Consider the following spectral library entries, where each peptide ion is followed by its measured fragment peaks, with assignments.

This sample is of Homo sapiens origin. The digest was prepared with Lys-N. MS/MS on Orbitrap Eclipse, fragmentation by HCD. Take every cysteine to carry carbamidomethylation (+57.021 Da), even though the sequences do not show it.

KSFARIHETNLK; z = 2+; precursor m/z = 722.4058
122.240; 14%
129.102; 54% y1-18
147.113; 21% y1
229.041; 53%
260.196; 20% y2
291.182; 14%
337.187; 37%
356.612; 14%
421.263; 40%
475.286; 39% y4
583.811; 24% b10-18^2
584.297; 32% b10-17^2
592.813; 100% b10^2
594.343; 46%
611.370; 36%
625.346; 17%
635.357; 41%
636.310; 20%
649.353; 82% b11^2
658.361; 44% y11^2
678.352; 18%
678.836; 21%
694.405; 22%
700.352; 80%
704.393; 39%
704.877; 20%
705.379; 70%
713.405; 54% parent-18^2
713.893; 84% parent-17^2
741.386; 18% y6
840.484; 19% b7
969.521; 38% b8
1184.615; 22% b10
Confidence: 99%

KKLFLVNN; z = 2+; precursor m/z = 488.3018
120.081; 46% imm(F)
129.102; 100%
130.050; 16%
133.061; 77% y1
136.075; 15%
141.103; 13%
148.060; 22%
159.076; 14%
164.006; 9%
188.068; 11%
197.167; 14%
202.080; 11%
213.051; 25%
214.120; 16% internal-VN
229.032; 24%
230.077; 48% y2-17
247.103; 55% y2
257.196; 16% b2
261.160; 24% internal-LF
261.972; 11%
271.103; 8%
293.210; 10%
301.723; 12%
342.744; 11%
351.259; 23%
351.756; 9%
370.279; 21% b3
374.189; 9%
374.242; 15% internal-LFL
400.977; 10%
409.772; 10%
431.649; 9%
479.786; 11% parent-17^2
517.350; 16% b4
630.433; 44% b5
728.327; 19%
729.509; 56% b6
730.498; 23%
843.545; 19% b7
844.530; 14%
Confidence: 99%

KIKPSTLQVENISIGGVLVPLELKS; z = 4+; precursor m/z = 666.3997
120.081; 23%
129.102; 50%
136.076; 5%
156.077; 11%
159.091; 6%
173.129; 5% internal-IS-28
183.150; 10% internal-PL-28
185.165; 5% internal-VL-28
189.065; 3%
201.124; 4% internal-IS
211.145; 13% internal-PL
213.159; 5% internal-VL
228.134; 6% internal-QV
229.041; 11%
229.120; 3% internal-VE
234.145; 11% y2
242.186; 10% b2
269.160; 5%
297.153; 4%
327.203; 6% internal-IGGV
340.186; 26% internal-PLE
343.162; 4% internal-VEN
343.707; 35% y6^2
347.228; 6% y3
393.690; 3%
399.212; 3%
425.277; 5%
453.270; 25% internal-PLEL
458.259; 4% y4-18
474.279; 5%
474.608; 6%
474.948; 4%
476.270; 6% y4
520.246; 4%
536.976; 4% b15^3
537.233; 4%
552.336; 4%
562.834; 4% b10^2
563.347; 4%
581.368; 22% internal-PLELK
589.352; 5% y5
597.335; 4%
611.353; 5% b11-17^2
618.305; 3%
619.857; 20% b11^2
620.367; 18%
646.890; 4%
653.893; 4%
654.370; 4%
655.397; 4%
662.414; 6%
662.888; 4%
668.394; 6% y6-18
676.394; 16% b12^2
680.437; 4%
680.821; 7%
686.406; 100% y6
702.398; 5%
702.909; 4%
706.428; 4%
710.906; 18% b13-18^2
718.395; 3%
719.915; 27% b13^2
729.329; 4%
735.359; 4%
737.839; 6%
755.419; 6%
767.446; 9% b14-18^2
768.465; 5%
776.454; 11% b14^2
776.945; 8%
777.434; 4%
785.472; 24% y7
786.485; 10%
804.389; 5%
804.968; 5% b15^2
814.368; 4%
819.479; 4%
822.872; 5%
823.378; 7%
824.470; 4% b16-18^2
831.899; 4%
833.479; 45% b16^2
839.990; 4%
869.019; 9%
872.422; 6%
883.017; 24% b17^2
896.527; 6%
898.565; 20% y8
899.553; 9%
903.458; 7%
939.561; 12% b18^2
995.621; 4% b9
998.632; 4%
1054.642; 6% y10
1111.657; 16% y11
1124.670; 6% b10
1224.763; 3% y12
1238.696; 4% b11
Confidence: 99%